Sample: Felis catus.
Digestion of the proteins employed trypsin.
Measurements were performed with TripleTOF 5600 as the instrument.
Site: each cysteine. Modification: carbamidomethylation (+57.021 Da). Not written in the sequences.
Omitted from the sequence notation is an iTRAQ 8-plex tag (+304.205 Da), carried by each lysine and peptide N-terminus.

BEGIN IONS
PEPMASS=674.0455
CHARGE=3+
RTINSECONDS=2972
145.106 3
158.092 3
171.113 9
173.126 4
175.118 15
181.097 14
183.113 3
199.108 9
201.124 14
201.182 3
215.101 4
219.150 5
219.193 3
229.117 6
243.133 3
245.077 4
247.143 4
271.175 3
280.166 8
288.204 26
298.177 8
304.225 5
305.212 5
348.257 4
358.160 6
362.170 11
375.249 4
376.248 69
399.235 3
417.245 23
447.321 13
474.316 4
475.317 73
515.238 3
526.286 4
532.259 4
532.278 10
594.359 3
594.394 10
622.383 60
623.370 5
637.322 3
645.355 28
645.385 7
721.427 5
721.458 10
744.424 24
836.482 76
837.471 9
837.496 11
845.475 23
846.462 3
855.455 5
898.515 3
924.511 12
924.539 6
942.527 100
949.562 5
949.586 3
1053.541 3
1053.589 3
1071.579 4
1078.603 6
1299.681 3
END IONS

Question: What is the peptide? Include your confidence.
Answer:
- AVFVDLEPTVIDEIR, 99%

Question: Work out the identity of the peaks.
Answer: 175.118 y1 | 288.204 y2 | 417.245 y3 | 532.278 y4 | 645.355 y5 | 744.424 y6 | 845.475 y7 | 942.527 y8 | 1071.579 y9 | 1299.681 y11 | 376.248 b1 | 475.317 b2 | 622.383 b3 | 721.458 b4 | 836.482 b5 | 949.562 b6 | 1078.603 b7 | 158.092 y1-17 | 271.175 y2-17 | 399.235 y3-18 | 515.238 y4-17 | 924.511 y8-18 | 1053.541 y9-18 | 348.257 a1 | 447.321 a2 | 594.394 a3 | 171.113 int. PT-28 | 181.097 int. PT-18 | 183.113 int. TV-18 | 199.108 int. PT | 201.124 int. TV | 215.101 int. VD | 219.150 int. VF-28 | 229.117 int. DL | 243.133 int. LE | 245.077 int. DE | 247.143 int. VF | 280.166 int. PTV-18 | 298.177 int. PTV | 358.160 int. DLE | 362.170 int. FVD | 526.286 int. PTVID | 305.212 whole tag

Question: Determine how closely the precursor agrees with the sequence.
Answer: We calculate m/z 674.0471, so the error is -2.4 ppm.